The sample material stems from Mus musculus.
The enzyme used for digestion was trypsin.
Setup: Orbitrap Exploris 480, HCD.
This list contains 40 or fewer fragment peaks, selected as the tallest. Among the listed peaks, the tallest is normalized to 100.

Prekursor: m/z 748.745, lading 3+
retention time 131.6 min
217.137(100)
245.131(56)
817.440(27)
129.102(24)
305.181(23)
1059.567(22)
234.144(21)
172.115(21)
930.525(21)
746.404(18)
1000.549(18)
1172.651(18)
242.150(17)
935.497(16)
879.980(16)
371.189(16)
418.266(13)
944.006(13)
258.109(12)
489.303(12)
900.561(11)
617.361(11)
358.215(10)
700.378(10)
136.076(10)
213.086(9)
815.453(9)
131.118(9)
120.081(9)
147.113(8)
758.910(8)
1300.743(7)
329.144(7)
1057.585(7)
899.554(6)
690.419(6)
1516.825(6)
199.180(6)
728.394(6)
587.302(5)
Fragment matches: 147.113: y1 +K | 234.144: y2 +S | 305.181: y3 +A | 418.266: y4 +L | 489.303: y5 +A | 617.361: y6 +Q | 746.404: y7 +E | 817.440: y8 +A | 930.525: y9 +L | 1059.567: y10 +E | 1172.651: y11 +L | 1300.743: y12 +K | 1516.825: y14 +SE | 758.910: y14(2+) | 815.453: y15(2+) +L | 879.980: y16(2+) +E | 944.006: y17(2+) +Q | 1000.549: y18(2+) +L | 245.131: b2 +ML | 358.215: b3 +L | 728.394: b6 +QEL | 129.102: y1-18 | 935.497: y17-17(2+) | 217.137: a2 | 242.150: internal-LQ | 258.109: internal-QE | 329.144: internal-AEQ | 371.189: internal-LQE
Proposed sequence: MLLQELSEKLELAEQALASK (high, 99%)
Modified residues: none
Calculated mass: 2243.2083 Da
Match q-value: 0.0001
Protein: Optineurin (Optn, Q8K3K8)
Protein's organism: Mus musculus